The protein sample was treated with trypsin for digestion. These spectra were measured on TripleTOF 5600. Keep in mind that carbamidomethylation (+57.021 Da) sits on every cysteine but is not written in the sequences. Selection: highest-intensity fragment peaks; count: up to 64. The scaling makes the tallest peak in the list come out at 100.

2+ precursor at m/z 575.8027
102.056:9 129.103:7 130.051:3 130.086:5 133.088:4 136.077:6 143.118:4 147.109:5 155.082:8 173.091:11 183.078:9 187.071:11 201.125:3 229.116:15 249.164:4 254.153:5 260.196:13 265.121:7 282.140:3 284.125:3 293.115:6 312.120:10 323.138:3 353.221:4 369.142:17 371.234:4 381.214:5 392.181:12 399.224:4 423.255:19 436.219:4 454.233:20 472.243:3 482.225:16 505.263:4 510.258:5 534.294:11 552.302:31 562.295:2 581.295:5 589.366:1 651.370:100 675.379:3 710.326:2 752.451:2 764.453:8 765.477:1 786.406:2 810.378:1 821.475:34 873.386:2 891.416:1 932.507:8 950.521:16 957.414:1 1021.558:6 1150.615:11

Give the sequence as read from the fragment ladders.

The precursor at m/z 575.8027, charge 2+, has a neutral mass of 1149.591 Da.

For the y series, read from the C-terminus and start from water plus a proton (19.018):
y2 260.196: +241.178 = a gap (could be K + L/I, in either order)
y3 423.255: +163.059 = Y
y4 552.302: +129.047 = E
y5 651.370: +99.068 = V
y6 764.453: +113.083 = L/I
y7 821.475: +57.022 = G
y8 950.521: +129.046 = E
y9 1021.558: +71.037 = A
Step from the last y ion to MH+: 129.04 = E

From these steps alone: EAEGLVEY[241.178 Da]. Each L may be isoleucine.

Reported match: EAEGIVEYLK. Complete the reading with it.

LK weighs 241.179, for the gap of 241.178.
Calculated mass 1149.592 Da; observed 1149.591 Da.

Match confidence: very strong, 99%
Fragment annotation:
260.196,y2 +LK
423.255,y3 +Y
552.302,y4 +E
651.370,y5 +V
764.453,y6 +I
821.475,y7 +G
950.521,y8 +E
1021.558,y9 +A
891.416,b8
129.103,y1-H2O
130.086,y1-NH3
534.294,y4-H2O
932.507,y8-H2O
183.078,b2-H2O
312.120,b3-H2O
369.142,b4-H2O
482.225,b5-H2O
581.295,b6-H2O
710.326,b7-H2O
873.386,b8-H2O
102.056,a1
173.091,a2
187.071,EG internal
201.125,VE-CO internal
229.116,VE internal
293.115,EY internal
392.181,VEY internal
399.224,EGIV internal
505.263,IVEY internal
136.077,imm Y